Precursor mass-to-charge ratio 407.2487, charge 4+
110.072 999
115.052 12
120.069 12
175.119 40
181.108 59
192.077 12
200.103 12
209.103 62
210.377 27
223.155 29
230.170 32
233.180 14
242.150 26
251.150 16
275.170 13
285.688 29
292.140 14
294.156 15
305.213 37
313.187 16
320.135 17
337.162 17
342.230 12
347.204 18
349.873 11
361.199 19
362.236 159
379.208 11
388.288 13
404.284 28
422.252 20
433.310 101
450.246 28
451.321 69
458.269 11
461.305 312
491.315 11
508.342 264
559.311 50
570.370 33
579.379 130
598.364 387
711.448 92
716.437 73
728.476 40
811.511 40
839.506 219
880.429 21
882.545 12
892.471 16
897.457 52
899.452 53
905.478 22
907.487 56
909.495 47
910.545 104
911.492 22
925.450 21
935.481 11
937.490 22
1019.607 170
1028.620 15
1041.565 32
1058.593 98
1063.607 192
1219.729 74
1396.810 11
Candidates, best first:
* (+304.21)-GVHIQAHAGK(+304.21) 99%
Mods: a TMTpro tag on the N-terminus and a TMTpro tag on K10 | Explained intensity: 72% | Backbone bonds with an ion: 9 of 9 | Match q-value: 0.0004 | Protein: Gamma-sarcoglycan (SGCG, Q13326) | Protein positions: 208-217 | Organism: Homo sapiens | Neutral mass: 1624.966 Da | Residues the ladder does not order: none
Peak assignments:
451.32 → y1+
508.34 → y2+
579.38 → y3+
716.44 → y4+
458.27 → y6++
1028.62 → y7+
422.25 → y9+++
362.24 → b1+
461.31 → b2+
598.36 → b3+
711.45 → b4+
839.51 → b5+
910.55 → b6+
349.87 → b7+++
491.32 → y2-NH3+
433.31 → a2+
570.37 → a3+
811.51 → a5+
882.55 → a6+
181.11 → int AH-CO
200.10 → int QA
209.10 → int AH
223.16 → int HI-CO
242.15 → int IQ
251.15 → int HI
313.19 → int IQA
337.16 → int QAH
379.21 → int HIQ
450.25 → int HIQA
110.07 → immonium H
305.21 → intact tag

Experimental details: The material is from Homo sapiens. Digest: trypsin. Spectra from Q Exactive HF-X. Fragment peaks have been charge-reduced to 1+ wherever their charge could be determined.